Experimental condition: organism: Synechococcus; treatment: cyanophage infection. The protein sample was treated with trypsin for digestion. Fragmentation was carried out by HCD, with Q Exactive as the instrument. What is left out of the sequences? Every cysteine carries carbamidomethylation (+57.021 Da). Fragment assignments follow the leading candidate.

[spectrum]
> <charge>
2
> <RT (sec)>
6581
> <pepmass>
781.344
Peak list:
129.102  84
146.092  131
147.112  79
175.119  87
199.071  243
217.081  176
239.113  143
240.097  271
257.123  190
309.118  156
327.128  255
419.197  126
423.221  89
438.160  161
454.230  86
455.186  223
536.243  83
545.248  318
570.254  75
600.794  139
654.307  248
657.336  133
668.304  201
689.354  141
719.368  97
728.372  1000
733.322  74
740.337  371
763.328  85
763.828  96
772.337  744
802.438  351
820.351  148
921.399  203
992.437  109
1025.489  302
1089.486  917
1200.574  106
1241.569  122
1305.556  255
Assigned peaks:
* 129.102 = y1-H2O
* 147.112 = y1
* 199.071 = internal SE-H2O
* 217.081 = internal SE
* 239.113 = b2-H2O
* 240.097 = b2-NH3
* 257.123 = b2
* 327.128 = b3-NH3
* 423.221 = y3
* 455.186 = b4-H2O
* 536.243 = y9-H2O^2+
* 545.248 = y9^2+
* 570.254 = b5
* 733.322 = y5
* 772.337 = parent-H2O^2+
* 820.351 = y6
* 921.399 = y7
* 992.437 = b9
* 1025.489 = y9-CH4SO
* 1089.486 = y9
* 1241.569 = y11-CH4SO
* 1305.556 = y11
Peptide candidates:
1. QQSEPATSYM[+15.9949]FEK (prob. 99%)
Mods: oxidation on M10 | Molecular formula: C67H100N16O25S | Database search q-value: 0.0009 | Residues whose order the peaks leave open: S3-E4, F11-E12